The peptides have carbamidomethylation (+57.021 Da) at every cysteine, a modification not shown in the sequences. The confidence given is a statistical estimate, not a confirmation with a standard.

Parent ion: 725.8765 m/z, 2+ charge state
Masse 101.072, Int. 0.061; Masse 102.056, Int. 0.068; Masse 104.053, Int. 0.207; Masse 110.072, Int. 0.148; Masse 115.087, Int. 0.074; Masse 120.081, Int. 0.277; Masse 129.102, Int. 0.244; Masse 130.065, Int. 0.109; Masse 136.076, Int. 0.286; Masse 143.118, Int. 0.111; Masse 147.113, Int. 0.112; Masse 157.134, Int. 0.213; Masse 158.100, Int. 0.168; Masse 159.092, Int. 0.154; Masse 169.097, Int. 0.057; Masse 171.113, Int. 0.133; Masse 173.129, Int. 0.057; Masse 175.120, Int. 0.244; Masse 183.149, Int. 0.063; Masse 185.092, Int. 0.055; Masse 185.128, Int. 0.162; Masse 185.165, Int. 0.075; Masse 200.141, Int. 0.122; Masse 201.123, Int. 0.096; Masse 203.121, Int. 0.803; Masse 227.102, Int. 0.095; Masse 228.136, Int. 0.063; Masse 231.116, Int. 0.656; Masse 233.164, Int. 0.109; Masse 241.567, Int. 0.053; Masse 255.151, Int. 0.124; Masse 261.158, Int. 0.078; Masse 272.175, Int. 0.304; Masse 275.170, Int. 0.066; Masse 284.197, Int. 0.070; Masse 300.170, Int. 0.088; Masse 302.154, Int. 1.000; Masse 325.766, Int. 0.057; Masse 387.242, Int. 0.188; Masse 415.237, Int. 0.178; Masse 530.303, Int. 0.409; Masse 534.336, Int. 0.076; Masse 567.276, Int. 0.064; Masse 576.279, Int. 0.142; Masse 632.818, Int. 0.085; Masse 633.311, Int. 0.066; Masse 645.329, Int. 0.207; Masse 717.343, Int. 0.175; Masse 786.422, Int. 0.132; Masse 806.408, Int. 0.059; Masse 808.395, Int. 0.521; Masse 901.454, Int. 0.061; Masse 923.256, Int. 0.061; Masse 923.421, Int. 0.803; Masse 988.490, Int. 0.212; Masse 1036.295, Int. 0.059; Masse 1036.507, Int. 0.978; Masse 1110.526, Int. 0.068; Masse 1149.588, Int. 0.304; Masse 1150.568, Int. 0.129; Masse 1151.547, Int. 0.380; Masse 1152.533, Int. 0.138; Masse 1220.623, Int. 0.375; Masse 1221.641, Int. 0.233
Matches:
- MVAIIDYDAGNIR | 0.99
Modified residues: none; Molecular formula: C63H103N17O20S; Precursor mass error: +6.8 ppm; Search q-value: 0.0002; Organism: Anaerostipes caccae; Observed mass: 1449.738 Da
Peak annotations: 104.053: immonium M | 136.076: immonium Y | 143.118: int. VA-CO | 157.134: int. AI-CO | 171.113: int. VA | 175.120: y1 | 185.128: int. AI | 203.121: a2 | 228.136: int. NI | 231.116: b2 | 284.197: int. VAI | 302.154: b3 | 387.242: a4 | 415.237: b4 | 530.303: y5 | 645.329: y6 | 806.408: b7 | 808.395: y7 | 923.421: y8 | 1036.507: y9 | 1149.588: y10 | 1220.623: y11

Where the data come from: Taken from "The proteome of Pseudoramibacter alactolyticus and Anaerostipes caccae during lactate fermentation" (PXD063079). Species in the dataset: Anaerostipes caccae and Pseudoramibacter alactolyticus. Conditions of this sample: material: cells; time: mid-exponential phase. The protein sample was treated with trypsin for digestion. Mass spectrometer Q Exactive, fragmentation HCD.